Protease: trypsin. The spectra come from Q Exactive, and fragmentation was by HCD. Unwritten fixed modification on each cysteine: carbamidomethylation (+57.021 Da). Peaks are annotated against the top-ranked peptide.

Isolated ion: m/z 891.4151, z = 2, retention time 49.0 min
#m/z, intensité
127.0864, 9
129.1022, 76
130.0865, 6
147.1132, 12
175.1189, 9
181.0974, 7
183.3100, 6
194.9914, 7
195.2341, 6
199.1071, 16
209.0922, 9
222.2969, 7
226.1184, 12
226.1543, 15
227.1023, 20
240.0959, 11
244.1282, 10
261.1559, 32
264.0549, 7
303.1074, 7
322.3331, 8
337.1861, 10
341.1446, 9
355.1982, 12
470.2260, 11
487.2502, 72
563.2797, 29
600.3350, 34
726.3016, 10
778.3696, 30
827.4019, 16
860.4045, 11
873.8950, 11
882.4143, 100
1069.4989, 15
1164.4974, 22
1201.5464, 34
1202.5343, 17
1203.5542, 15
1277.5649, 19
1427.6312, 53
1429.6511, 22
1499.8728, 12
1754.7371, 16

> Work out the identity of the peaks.
882.4143	prec-H2O++
129.1022	y1-H2O
487.2502	y4
1427.6312	y12
1201.5464	y10
600.3350	y5
261.1559	y2
778.3696	y13++
563.2797	b5-H2O
1164.4974	b10-H2O
227.1023	b2
1277.5649	b11-H2O
199.1071	a2
226.1543	internal PK
147.1132	y1
355.1982	b3
470.2260	y4-NH3
337.1861	b3-H2O
244.1282	y2-NH3
209.0922	b2-H2O
341.1446	internal PEN
130.0865	y1-NH3

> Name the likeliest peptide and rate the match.
EPKPEPMEEDLPENK [near certain]

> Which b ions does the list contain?
b2 and b3.

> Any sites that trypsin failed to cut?
Zero.

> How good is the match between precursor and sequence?
The error is -1.8 ppm relative to the theoretical m/z of 891.4167.